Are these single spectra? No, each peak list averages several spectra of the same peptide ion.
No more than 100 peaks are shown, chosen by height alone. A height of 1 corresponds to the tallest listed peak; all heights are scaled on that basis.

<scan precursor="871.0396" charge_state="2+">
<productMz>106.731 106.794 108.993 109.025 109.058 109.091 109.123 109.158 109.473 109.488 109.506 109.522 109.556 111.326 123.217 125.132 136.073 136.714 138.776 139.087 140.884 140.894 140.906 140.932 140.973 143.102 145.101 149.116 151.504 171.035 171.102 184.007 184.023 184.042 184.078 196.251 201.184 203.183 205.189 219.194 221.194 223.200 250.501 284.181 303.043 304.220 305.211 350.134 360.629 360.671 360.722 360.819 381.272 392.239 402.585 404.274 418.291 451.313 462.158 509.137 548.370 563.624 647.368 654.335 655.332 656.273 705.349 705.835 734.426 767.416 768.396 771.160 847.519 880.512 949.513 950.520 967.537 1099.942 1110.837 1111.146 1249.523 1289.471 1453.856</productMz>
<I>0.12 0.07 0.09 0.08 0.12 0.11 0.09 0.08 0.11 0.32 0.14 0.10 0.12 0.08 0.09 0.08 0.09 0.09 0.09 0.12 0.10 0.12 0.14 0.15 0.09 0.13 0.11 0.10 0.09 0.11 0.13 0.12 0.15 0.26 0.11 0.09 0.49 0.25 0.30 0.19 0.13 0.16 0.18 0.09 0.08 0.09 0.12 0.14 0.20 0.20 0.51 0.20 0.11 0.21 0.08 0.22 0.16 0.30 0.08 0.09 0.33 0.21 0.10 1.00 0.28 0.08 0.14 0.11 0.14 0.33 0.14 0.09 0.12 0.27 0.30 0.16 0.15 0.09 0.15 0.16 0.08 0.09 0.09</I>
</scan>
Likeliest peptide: [+304.2054]-SFDLLSLLPK[+304.2054] [99%]
Chemical formula: C68[13C]14H137N17[15N]2O21 | Calculated mass: 1740.0647 Da | Explained intensity: 26% | Protein's organism: Arabidopsis thaliana | Stretches of unproven order: F2-D3
Interpreted peaks: 305.211 is whole tag; 392.239 is b1; 451.313 is y1; 548.370 is y2; 654.335 is b3; 655.332 is b3 M+1; 767.416 is b4; 880.512 is b5; 949.513 is b6-H2O; 950.520 is b6-H2O M+1; 967.537 is b6

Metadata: Biological source: Arabidopsis thaliana. Dissociation method: HCD.